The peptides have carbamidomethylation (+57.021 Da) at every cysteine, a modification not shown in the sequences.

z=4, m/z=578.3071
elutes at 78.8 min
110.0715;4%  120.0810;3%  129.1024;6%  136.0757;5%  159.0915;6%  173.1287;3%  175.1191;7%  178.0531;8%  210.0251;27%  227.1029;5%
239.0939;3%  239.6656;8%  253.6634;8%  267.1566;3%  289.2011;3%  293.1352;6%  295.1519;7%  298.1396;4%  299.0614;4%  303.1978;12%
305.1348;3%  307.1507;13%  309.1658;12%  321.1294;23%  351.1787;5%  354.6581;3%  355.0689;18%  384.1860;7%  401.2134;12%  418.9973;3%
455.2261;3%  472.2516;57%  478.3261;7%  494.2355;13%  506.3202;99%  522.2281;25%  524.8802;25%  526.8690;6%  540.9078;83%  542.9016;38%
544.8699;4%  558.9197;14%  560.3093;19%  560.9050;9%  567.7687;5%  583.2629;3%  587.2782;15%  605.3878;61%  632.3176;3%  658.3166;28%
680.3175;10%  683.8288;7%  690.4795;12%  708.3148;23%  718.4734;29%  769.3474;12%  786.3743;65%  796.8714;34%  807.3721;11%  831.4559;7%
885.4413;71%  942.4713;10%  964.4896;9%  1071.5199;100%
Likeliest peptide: VRLHVLPEASHWVQADAPER (high, 99%)
Modified residues: none
Formula: C103H160N32O29
Precursor error: -1.6 ppm
Bond coverage: 12 of 19
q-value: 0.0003
Assignments: 1071.5199 y9 | 506.3202 b4 | 885.4413 y8 | 786.3743 y7 | 605.3878 b5 | 472.2516 y4 | 796.8714 y14^2 | 718.4734 b6 | 658.3166 y6 | 522.2281 int PEASH | 708.3148 int PEASHW | 587.2782 y5 | 690.4795 a6 | 303.1978 b5^2 | 769.3474 y7-NH3 | 401.2134 y3 | 253.6634 b4^2 | 478.3261 a4 | 175.1191 y1 | 384.1860 y3-NH3 | 683.8288 y12^2 | 159.0915 W immonium | 227.1029 int PE | 298.1396 int PEA | 110.0715 H immonium | 120.0810 b2-NH3^2 | 455.2261 y4-NH3

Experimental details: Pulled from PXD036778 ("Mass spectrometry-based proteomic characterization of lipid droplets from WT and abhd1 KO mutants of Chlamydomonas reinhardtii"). Taxonomy: Chlamydomonas reinhardtii. Sample details: material: isolated lipid droplets; treatment: nitrogen starvation; genotype: wild type. Cleavage enzyme: trypsin. Measurements were performed with Q Exactive HF as the instrument.